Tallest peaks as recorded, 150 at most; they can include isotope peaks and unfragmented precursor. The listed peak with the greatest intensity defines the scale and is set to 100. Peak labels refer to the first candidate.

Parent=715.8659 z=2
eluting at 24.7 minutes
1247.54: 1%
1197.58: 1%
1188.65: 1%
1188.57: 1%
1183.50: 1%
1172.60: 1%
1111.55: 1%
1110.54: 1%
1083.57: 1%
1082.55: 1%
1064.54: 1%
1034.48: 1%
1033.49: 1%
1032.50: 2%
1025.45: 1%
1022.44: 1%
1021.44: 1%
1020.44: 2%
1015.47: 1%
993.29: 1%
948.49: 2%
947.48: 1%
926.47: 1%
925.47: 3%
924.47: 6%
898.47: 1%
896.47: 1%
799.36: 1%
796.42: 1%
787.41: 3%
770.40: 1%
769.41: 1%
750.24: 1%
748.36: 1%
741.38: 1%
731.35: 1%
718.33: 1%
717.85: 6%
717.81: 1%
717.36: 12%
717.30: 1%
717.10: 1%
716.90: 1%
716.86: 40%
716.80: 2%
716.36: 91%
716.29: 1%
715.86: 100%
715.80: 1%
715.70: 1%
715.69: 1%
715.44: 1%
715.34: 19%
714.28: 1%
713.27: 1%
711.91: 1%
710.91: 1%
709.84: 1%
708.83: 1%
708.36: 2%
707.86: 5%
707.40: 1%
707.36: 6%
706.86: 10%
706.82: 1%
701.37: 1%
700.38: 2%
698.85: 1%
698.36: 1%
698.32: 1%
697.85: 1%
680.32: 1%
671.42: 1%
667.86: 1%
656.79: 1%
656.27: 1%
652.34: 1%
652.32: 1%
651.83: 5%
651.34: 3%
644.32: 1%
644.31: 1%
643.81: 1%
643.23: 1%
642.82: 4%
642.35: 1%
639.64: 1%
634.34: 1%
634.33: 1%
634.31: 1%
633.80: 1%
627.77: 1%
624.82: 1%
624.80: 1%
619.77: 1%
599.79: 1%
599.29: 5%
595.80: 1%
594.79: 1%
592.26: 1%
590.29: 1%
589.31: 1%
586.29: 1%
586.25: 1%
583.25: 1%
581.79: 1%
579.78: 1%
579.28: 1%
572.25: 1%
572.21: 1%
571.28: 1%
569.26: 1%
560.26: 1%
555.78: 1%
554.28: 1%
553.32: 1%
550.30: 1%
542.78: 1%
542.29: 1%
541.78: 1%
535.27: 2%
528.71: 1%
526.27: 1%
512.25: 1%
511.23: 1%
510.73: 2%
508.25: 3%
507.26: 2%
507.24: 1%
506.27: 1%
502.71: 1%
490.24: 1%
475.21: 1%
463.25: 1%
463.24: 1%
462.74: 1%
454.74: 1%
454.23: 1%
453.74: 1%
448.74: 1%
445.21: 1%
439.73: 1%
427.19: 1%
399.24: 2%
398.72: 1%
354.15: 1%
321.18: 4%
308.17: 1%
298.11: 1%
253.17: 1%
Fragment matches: 321.18 (y3), 507.26 (y4), 644.32 (y5), 731.35 (y6), 1032.50 (y9), 1188.57 (y10), 594.79 (y10^2+), 651.34 (y11^2+), 399.24 (b3), 553.32 (b5), 700.38 (b6), 787.41 (b7), 924.47 (b8), 462.74 (b8^2+), 1110.54 (b9), 555.78 (b9^2+), 1197.58 (b10), 599.29 (b10^2+), 642.82 (b11^2+), 490.24 (y4-17), 1015.47 (y9-17), 586.29 (y10-17^2+), 642.35 (y11-18^2+), 769.41 (b7-18), 770.40 (b7-17), 453.74 (b8-18^2+), 454.23 (b8-17^2+), 590.29 (b10-18^2+), 633.80 (b11-18^2+), 896.47 (a8), 1082.55 (a9), 706.86 (prec-18^2+), 715.86 (prec^2+), 463.24 (b8^2+ 13C), 599.79 (b10^2+ 13C), 634.31 (b11-18^2+ 13C), 707.36 (prec-18^2+ 13C), 707.86 (prec-18^2+ 13C2), 708.36 (prec-18^2+ 13C3), 716.36 (prec^2+ 13C), 716.86 (prec^2+ 13C2), 925.47 (b8 13C), 926.47 (b8 13C2), 1033.49 (y9 13C), 1111.55 (b9 13C)
ID: ELRPGFSHWSSK
Certainty: very high
Modifications: none | Formula: C65H95N19O18 | Calculated mass: 1429.7102 Da | Share of listed intensity explained: 72%

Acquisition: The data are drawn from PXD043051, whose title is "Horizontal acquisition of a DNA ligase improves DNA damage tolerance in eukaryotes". Sample organism: Adineta vaga. Experimental condition: material: whole animal soluble protein extract. Enzyme used for proteolysis: trypsin. Spectra were acquired on timsTOF Pro.